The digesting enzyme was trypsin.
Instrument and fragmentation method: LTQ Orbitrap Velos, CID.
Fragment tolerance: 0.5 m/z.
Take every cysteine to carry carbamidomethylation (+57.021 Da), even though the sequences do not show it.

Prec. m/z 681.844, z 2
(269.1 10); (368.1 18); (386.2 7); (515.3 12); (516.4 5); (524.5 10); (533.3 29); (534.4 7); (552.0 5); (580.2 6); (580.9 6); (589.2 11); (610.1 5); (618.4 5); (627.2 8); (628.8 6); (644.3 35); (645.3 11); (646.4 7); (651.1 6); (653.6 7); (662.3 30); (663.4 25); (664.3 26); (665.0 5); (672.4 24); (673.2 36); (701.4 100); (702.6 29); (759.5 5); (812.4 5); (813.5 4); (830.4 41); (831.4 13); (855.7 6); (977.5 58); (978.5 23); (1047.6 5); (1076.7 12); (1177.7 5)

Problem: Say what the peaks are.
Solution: y7 701.4 | y8 830.4 | y9 977.5 | y10 1076.7 | y11 1177.7 | y11^2+ 589.2 | y12^2+ 653.6 | b4 386.2 | b6 662.3 | b7 759.5 | b3-18 269.1 | b4-18 368.1 | b6-18 644.3 | b5-18 or y5-18 515.3 | b5 or y5 533.3 | parent-18^2+ 673.2 | y8 13C 831.4 | y9 13C 978.5

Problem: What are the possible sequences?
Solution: GQTVFEPAPGGFR, probability 0.99

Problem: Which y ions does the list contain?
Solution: y7, y8, y9, y10, y11 and y12.

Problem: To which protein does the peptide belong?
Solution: Methylenetetrahydrofolate reductase (metF, Q1D7X5), residues 113 to 125.

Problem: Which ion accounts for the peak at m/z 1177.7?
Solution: mz=1177.7; ion=y11; description=the last 11 residues (TVFEPAPGGFR), charge 1+